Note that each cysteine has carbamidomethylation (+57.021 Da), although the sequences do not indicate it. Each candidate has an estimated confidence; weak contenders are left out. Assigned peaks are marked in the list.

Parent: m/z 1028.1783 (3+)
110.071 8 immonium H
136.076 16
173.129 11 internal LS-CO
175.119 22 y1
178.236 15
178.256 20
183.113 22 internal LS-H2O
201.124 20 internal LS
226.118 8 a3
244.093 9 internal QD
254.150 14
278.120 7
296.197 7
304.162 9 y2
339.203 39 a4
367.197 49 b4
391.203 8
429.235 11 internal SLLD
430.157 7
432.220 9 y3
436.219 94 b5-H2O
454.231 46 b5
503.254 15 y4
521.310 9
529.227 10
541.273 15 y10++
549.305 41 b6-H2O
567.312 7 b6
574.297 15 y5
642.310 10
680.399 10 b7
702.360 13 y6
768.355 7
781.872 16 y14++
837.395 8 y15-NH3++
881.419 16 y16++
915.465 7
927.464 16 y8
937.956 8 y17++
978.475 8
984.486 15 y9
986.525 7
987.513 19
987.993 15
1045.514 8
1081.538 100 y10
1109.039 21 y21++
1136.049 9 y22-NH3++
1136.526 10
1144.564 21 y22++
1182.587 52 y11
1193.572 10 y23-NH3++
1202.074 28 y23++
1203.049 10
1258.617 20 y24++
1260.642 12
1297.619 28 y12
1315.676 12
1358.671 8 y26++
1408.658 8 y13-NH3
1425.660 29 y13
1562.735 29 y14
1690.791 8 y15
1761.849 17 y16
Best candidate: (-17.03)-QAALSLLDAGADVIAQHQDTPGPQQAAQER, probability 0.99
Monoisotopic mass: 3081.5116 Da
Explained intensity: 80%
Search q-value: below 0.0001
Precursor neutral mass: 3081.513 Da
Stretches of unproven order: Q1-L4, G10-V13, P23-Q24

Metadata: The sample under study is from Moorella thermoacetica ATCC 39073. Conditions of this sample: strain: ATCC 39073. Proteolytic enzyme: trypsin. Spectra were acquired by HCD fragmentation; the instrument was Orbitrap Fusion Lumos.